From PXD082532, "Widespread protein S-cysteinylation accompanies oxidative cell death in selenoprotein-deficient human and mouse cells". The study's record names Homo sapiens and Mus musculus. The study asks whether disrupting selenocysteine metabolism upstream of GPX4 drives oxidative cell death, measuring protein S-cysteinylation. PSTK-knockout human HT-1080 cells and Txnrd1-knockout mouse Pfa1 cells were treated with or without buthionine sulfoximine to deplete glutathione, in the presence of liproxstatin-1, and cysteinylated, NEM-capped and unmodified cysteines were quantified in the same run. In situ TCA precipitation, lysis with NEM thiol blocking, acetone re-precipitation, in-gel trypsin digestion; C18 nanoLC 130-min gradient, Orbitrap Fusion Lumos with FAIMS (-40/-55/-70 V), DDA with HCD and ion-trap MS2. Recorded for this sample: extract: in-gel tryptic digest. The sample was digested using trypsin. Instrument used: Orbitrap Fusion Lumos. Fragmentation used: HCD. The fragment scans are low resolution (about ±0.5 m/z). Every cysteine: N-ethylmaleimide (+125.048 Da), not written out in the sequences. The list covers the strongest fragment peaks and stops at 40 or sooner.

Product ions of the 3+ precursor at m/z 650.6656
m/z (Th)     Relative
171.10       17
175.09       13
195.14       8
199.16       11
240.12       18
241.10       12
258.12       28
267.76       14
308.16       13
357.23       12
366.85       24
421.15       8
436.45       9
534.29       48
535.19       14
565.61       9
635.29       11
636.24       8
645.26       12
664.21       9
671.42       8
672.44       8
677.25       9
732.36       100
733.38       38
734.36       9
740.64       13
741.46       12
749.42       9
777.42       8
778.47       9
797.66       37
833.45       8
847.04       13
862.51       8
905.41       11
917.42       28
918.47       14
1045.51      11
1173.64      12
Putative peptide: (+42.01)-TNVLGHLQQGGAPTPFDR, moderate
Peak labels:
732.36,y6
534.29,y4
733.38,y6 13C
797.66,y15^2
258.12,b2
917.42,y9
366.85,y6^2
240.12,b2-H2O
918.47,y9 13C
267.76,y4^2
535.19,y4 13C
175.09,y1
847.04,y16^2
1173.64,y11
357.23,b3
1045.51,y10
635.29,y5
905.41,b8
664.21,b6
777.42,b7